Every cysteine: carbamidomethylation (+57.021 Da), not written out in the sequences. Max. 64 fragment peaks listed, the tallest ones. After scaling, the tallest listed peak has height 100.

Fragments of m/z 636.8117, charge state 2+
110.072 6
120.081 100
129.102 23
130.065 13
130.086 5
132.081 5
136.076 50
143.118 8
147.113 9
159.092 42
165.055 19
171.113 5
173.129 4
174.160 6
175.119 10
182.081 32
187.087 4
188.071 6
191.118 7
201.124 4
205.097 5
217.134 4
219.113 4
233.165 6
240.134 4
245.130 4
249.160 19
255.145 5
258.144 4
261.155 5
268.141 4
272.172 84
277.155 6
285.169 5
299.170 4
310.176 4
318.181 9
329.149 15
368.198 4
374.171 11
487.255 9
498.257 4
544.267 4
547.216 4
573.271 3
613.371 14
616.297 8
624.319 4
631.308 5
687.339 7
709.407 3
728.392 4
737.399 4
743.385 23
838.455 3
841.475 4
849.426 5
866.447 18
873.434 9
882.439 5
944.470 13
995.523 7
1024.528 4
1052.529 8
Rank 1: KEPFELEAFY
Certainty: 0.80
Could also be: nothing close
Peaks accounted for:
182.081 → y1
329.149 → y2
258.144 → b2
631.308 → b5
873.434 → b7
944.470 → b8
240.134 → b2-H2O
374.171 → internal-EPF
487.255 → internal-PFEL
616.297 → internal-PFELE
120.081 → imm(F)
136.076 → imm(Y)

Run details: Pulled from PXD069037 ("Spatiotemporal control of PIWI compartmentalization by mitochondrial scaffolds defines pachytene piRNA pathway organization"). The specimen is from Mus musculus. Recorded for this sample: material: testis; genotype: wild type; time: adult; extract: immunoprecipitate. The protease used was trypsin. Spectra were acquired on Q Exactive. Processing: isotope clusters collapsed and converted to charge 1; other peaks left as measured.